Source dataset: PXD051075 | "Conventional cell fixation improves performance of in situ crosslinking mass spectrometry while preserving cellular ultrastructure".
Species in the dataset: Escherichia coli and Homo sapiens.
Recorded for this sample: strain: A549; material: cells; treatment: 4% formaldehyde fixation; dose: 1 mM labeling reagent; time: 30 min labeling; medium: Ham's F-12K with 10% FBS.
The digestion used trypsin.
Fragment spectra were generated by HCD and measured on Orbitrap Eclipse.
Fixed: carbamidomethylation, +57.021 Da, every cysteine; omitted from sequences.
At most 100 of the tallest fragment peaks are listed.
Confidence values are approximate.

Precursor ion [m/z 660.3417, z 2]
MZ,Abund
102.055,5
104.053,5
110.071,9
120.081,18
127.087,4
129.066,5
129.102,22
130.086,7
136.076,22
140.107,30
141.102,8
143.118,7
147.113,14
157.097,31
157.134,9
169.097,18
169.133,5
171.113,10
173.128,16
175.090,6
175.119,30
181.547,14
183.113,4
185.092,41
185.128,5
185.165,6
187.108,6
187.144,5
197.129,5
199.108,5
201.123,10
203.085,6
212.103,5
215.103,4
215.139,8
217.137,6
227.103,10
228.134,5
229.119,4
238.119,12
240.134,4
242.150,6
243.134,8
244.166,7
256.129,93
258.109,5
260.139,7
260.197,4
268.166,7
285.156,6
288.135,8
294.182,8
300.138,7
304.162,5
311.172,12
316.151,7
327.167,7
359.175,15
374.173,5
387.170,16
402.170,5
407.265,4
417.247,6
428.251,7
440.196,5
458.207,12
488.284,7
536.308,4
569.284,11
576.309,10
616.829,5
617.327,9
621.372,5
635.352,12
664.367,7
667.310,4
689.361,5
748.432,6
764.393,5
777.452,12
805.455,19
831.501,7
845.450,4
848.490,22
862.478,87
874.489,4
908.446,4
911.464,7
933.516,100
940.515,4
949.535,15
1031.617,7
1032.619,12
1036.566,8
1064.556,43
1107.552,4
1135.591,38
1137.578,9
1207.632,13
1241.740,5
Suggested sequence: SPAMAGGLFAIER (99%)
Molecular formula: C58H94N16O17S
Precursor mass error: -1.1 ppm
Matched intensity: 58%
Cleavages seen: 12 of 12
Protein: N-acetylgalactosaminyltransferase 7 (GALNT7, Q86SF2)
Location: 384-396
Taxon: Homo sapiens
Observed mass: 1318.669 Da
Order not shown by the fragments: none
Peaks accounted for: 175.119 -> y1, 304.162 -> y2, 417.247 -> y3, 488.284 -> y4, 635.352 -> y5, 748.432 -> y6, 805.455 -> y7, 862.478 -> y8, 933.516 -> y9, 1064.556 -> y10, 1135.591 -> y11, 616.829 -> y12^2, 185.092 -> b2, 256.129 -> b3, 387.170 -> b4, 458.207 -> b5, 845.450 -> y8-NH3, 238.119 -> b3-H2O, 440.196 -> b5-H2O, 157.097 -> a2, 228.134 -> a3, 359.175 -> a4, 129.066 -> internal AG, 141.102 -> internal PA-CO, 143.118 -> internal GL-CO, 157.134 -> internal AI-CO, 169.097 -> internal PA, 171.113 -> internal GL, 175.090 -> internal AM-CO, 185.128 -> internal AI, 203.085 -> internal AM, 215.139 -> internal IE-CO, 243.134 -> internal IE, 300.138 -> internal PAM, 102.055 -> immonium E, 104.053 -> immonium M, 120.081 -> immonium F